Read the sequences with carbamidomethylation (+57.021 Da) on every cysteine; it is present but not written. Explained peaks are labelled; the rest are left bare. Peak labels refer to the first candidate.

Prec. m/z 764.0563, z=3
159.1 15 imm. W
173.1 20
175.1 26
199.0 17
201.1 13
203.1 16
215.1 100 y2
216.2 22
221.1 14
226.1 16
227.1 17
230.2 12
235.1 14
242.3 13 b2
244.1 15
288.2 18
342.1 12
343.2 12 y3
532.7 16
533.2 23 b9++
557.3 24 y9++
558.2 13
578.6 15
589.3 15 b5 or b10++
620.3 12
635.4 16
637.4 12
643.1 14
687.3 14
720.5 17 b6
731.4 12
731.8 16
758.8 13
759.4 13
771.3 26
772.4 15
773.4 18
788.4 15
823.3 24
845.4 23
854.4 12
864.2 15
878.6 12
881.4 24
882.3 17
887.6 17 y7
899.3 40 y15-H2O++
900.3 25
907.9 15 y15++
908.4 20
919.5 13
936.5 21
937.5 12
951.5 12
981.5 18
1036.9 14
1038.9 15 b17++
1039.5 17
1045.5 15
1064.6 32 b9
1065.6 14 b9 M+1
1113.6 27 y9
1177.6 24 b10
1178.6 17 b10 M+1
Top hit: IKPHLMSQELPEDWDKQPV - very high, 99%
Modifications: none | Monoisotopic mass: 2289.1464 Da | Precursor mass error: +0.3 ppm | Bonds covered: 8 of 18 | Neutral mass: 2289.147 Da | Termini: one end was not made by the enzyme | Order taken from the database: I1-K2, P3-H4, L5-M6, S7-E9, P11-E12, D13-K16, P18-V19

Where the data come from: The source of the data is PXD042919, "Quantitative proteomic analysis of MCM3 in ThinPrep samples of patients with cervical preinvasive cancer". Origin (species): Homo sapiens. Experimental condition: material: cervical cytology cells (ThinPrep liquid-based sample); method: Orbitrap Fusion Lumos, DDA. Proteins were proteolysed with trypsin. Expect fragment mass errors of up to 0.5 m/z.